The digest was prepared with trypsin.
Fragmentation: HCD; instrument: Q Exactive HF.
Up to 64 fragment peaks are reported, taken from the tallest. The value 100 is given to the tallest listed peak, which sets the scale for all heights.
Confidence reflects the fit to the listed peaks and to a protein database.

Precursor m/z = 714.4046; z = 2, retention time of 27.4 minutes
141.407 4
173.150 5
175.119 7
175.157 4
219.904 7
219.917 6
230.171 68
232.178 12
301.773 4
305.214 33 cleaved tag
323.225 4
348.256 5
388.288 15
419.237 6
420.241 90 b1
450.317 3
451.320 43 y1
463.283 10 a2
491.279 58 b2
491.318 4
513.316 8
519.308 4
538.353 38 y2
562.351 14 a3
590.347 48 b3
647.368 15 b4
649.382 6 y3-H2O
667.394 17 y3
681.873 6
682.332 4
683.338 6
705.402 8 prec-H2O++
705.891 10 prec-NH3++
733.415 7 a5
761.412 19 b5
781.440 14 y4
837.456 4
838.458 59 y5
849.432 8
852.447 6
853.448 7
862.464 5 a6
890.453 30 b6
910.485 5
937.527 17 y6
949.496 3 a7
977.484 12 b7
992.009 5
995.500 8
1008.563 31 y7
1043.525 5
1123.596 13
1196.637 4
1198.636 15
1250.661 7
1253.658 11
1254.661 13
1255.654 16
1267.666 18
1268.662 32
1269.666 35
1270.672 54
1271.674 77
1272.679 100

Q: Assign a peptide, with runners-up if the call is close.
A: (tmtpro)-DAVGNESK(tmtpro)
Estimated confidence: 0.99

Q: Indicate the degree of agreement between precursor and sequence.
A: Calculated m/z 714.4029 implies an error of +2.3 ppm.

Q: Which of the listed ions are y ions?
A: y1, y2, y3, y4, y5, y6 and y7.

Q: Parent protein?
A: ATP-dependent Clp protease proteolytic subunit 2, mitochondrial (CLPP2, Q9FN42), residues 229 to 236; number of other genes with the same peptide: 1.

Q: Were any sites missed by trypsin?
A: There are none.